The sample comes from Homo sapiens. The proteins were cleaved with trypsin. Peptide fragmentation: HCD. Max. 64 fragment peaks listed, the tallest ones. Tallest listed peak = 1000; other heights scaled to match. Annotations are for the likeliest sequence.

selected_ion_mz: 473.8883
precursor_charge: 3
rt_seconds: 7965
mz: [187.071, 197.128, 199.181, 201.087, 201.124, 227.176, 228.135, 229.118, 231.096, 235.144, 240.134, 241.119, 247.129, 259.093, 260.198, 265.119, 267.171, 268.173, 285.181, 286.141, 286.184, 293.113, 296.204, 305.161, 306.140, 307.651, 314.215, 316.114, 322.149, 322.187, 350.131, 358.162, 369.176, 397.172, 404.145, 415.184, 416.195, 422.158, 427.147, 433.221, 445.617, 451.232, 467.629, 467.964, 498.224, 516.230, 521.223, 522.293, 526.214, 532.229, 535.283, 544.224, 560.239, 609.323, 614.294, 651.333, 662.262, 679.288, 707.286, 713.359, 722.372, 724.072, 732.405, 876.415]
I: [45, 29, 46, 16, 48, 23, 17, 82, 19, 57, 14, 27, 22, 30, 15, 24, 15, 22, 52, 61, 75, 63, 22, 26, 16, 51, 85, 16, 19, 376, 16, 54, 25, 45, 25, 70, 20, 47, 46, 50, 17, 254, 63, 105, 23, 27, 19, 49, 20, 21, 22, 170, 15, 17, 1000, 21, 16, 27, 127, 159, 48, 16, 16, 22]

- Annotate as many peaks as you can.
  - y4, 614.29
- y2, 322.19
- y3, 451.23
- b5, 544.22
- y5, 713.36
- b6, 707.29
- internal-VE, 229.12
- b4, 415.18
- internal-EY, 293.11
- b3, 286.14
- internal-VEE, 358.16
- y4²⁺, 307.65
- y3-H2O, 433.22
- internal-VE-CO, 201.12
- internal-EEY, 422.16
- b2, 187.07
- b4-H2O, 397.17
- internal-EE, 259.09
- a5, 516.23
- a6, 679.29
- y2-NH3, 305.16
- internal-EEY-H2O, 404.15
- internal-EY-CO, 265.12
- y6, 876.42
- b5-H2O, 526.21
- internal-VEEY, 521.22
- internal-EE-CO, 231.10

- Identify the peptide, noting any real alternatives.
    N[Deamidated]AVEEYVYEFR: 99%

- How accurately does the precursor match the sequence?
  The m/z calculates to 473.8857, so the error is +5.4 ppm.